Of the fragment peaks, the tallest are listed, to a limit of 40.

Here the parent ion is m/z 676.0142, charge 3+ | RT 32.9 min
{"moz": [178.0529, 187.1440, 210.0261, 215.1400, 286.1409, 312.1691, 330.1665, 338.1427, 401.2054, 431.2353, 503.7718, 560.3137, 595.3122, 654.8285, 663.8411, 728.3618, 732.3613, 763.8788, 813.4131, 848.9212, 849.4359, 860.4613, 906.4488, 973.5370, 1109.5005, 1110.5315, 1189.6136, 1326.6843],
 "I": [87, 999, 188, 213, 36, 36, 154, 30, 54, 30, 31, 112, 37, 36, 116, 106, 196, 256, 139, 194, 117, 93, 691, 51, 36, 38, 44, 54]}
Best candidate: TLDAVAEHSELKGDQVTGR, probability 0.99
Mods: none
Precursor error: +4.0 ppm
Share of listed intensity explained: 87%
Bonds covered: 11 of 18
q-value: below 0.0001
Taxon: Amycolatopsis mediterranei
Order taken from the database: T1-L2, S9-E10, G13-D14, Q15-R19
Assignments: [(187.1440, "a(2)"), (906.4488, "y(17)++"), (763.8788, "y(14)++"), (215.1400, "b(2)"), (732.3613, "y(7)"), (848.9212, "y(16)++"), (330.1665, "b(3)"), (813.4131, "y(15)++"), (663.8411, "y(12)++"), (560.3137, "y(5)"), (728.3618, "y(13)++"), (860.4613, "y(8)"), (1326.6843, "y(12)"), (401.2054, "b(4)"), (973.5370, "y(9)"), (1189.6136, "y(11)"), (595.3122, "y(11)++"), (286.1409, "int. DAV"), (654.8285, "y(12)-H2O++"), (338.1427, "int. AEH")]

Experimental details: Organism of origin: Amycolatopsis mediterranei S699. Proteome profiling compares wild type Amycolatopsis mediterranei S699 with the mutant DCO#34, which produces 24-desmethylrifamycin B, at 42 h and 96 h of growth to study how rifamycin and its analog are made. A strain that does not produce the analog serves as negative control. Cells lysed in SDS/DTT buffer with heat-freeze cycles and bead beating, acetone/TCA precipitation, trypsin digestion (in-solution or in-gel), nanoLC C18 reversed-phase with data-dependent MS/MS on an Orbitrap. Conditions of this sample: material: cells. Proteolytic enzyme: trypsin. The data come from Q Exactive.